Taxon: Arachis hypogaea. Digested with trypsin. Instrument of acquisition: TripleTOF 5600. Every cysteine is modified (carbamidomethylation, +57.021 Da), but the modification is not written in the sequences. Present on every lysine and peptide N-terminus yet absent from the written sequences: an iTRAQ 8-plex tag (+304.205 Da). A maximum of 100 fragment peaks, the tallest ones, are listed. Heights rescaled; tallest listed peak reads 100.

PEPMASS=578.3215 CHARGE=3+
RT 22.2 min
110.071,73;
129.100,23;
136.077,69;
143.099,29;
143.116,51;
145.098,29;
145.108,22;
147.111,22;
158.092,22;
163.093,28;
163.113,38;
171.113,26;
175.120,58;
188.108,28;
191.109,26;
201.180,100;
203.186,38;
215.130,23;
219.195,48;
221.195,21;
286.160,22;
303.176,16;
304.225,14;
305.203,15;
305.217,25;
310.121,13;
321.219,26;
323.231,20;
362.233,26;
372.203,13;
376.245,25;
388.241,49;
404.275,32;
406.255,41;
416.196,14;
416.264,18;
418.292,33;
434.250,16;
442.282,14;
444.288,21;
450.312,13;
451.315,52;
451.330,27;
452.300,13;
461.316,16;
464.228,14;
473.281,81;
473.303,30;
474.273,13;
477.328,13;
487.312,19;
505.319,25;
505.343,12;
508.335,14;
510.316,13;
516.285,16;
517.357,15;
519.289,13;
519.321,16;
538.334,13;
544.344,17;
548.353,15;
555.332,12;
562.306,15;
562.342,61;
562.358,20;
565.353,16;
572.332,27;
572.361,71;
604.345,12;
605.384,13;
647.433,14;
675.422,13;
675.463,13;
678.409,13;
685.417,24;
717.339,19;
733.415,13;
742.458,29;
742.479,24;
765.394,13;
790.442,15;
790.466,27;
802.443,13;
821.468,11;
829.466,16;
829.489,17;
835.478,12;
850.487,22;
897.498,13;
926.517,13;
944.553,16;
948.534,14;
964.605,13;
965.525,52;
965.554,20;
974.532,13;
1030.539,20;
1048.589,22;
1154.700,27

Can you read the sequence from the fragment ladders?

The precursor's neutral mass is 1731.943 Da, given m/z 578.3215 and charge 3+.

Series: y; read from: C-terminus; start: water plus a proton (19.018):
y1 175.120: +156.102 = R
y2 303.176: +128.056 = Q
y3 416.264: +113.088 = L/I
y4 473.281: +57.017 = G
y5 572.361: +99.080 = V
y7 742.458: +170.097 = a gap that may be A + V, or G + L/I (this step gives no order)
y8 829.489: +87.031 = S
Spacing between the final y ion and MH+: 903.46 = a gap that this step does not resolve

b series, read from the N-terminus, starting from a proton (1.007):
b1 406.255: +405.248 = T with the terminal +304.21
b2 505.319: +99.064 = V
b3 562.358: +57.039 = G
b4 675.422: +113.064 = L/I
b5 790.466: +115.044 = D

Between the cleavages of b 790.466 and y 829.489, by the precursor mass: 114.00 = N

Together the steps give TVGLDNS<gap 170.097>VGLQR, with each open stretch written as its mass. Each L may be isoleucine.

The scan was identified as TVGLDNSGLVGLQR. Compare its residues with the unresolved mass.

170.097 = GL (calculated 170.106)
The peptide's calculated mass is 1731.979 Da.

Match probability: 0.99
Marked peaks: y_1-NH3 at 158.092, y_1 at 175.120, y_2 at 303.176, b_1 at 406.255, y_3 at 416.264, y_4 at 473.281, a_2 at 477.328, b_2-H2O at 487.312, b_2 at 505.319, b_3-H2O at 544.344, y_5-NH3 at 555.332, b_3 at 562.358, parent-H2O^3 at 572.332, y_5 at 572.361, b_4 at 675.422, y_7 at 742.458, b_5 at 790.466, y_8 at 829.489, y_9-NH3 at 926.517, b_8-H2O at 1030.539